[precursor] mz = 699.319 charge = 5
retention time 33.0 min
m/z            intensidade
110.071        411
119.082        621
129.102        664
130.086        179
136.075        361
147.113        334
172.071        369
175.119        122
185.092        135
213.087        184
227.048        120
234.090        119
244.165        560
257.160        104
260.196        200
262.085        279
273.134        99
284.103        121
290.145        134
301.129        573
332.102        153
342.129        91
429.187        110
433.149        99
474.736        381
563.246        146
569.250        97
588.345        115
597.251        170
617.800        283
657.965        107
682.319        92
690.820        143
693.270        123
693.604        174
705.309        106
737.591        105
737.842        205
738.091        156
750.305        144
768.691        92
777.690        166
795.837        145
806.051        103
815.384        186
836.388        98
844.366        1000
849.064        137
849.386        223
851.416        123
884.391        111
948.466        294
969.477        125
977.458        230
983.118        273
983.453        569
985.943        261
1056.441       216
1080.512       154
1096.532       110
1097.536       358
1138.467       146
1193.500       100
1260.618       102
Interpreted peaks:
- imm H, 110.071
- imm Y, 136.075
- y1, 175.119
- a2, 234.090
- b2, 262.085
- int(C(cam)GN), 332.102
- b4, 433.149
- y14+++, 563.246
- y4, 569.250
- y10++, 597.251
- y13++, 795.837
- y22+++, 836.388
- y14++, 844.366
- y7, 884.391
- y26+++, 983.118
- y26+++ iso1, 983.453
- y17++, 985.943
- y9, 1056.441
- y10, 1193.500
Match: TC(cam)GNIPDLDHGDVKPSVPPYHHGDSVEFSC(cam)R
ID confidence: 90%
PTMs: carbamidomethylation on C2 and carbamidomethylation on C30
Bond coverage: 12 of 30
Stretches of unproven order: T1-C2, G3-N4, P6-D9, H10-K14, P15-V17, P19-H21, G23-D24, S25-E27, F28-C30

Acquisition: Enzyme used for proteolysis: trypsin. Spectra from Q Exactive HF-X.